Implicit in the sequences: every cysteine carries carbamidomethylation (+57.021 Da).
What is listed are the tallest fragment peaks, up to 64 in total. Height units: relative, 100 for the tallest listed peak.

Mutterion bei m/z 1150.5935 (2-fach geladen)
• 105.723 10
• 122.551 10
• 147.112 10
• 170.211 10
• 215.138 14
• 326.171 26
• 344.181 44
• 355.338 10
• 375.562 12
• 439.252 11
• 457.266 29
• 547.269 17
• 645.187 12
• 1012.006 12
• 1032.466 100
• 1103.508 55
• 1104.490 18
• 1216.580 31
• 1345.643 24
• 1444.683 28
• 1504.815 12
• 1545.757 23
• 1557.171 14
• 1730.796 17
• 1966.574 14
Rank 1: LTELLGQTVELAPDCIGDEVK [almost certain]
Modifications: only the fixed ones
Calculated monoisotopic mass: 2299.1617 Da
Mass error: +4.7 ppm
Explained intensity: 76%
Bonds covered: 12 of 20
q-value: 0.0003
Observed mass: 2299.172 Da
Peak labels:
• 105.723 10 (?)
• 122.551 10 (?)
• 147.112 10 (y1)
• 170.211 10 (?)
• 215.138 14 (b2)
• 326.171 26 (b3-H2O)
• 344.181 44 (b3)
• 355.338 10 (?)
• 375.562 12 (?)
• 439.252 11 (b4-H2O)
• 457.266 29 (b4)
• 547.269 17 (y5)
• 645.187 12 (?)
• 1012.006 12 (?)
• 1032.466 100 (y9)
• 1103.508 55 (y10)
• 1104.490 18 (?)
• 1216.580 31 (y11)
• 1345.643 24 (y12)
• 1444.683 28 (y13)
• 1504.815 12 (?)
• 1545.757 23 (y14)
• 1557.171 14 (?)
• 1730.796 17 (y16)
• 1966.574 14 (?)

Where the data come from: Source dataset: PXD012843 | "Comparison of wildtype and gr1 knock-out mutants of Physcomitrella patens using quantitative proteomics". The sample was sourced from Physcomitrium patens. Sample details: material: protonema; treatment: high light; time: 1 h; mixed genotypes: wild type background (plastid roGFP2 sensor line) and gr1 knockout. The protease here was trypsin. Spectra were recorded on Q Exactive using HCD fragmentation.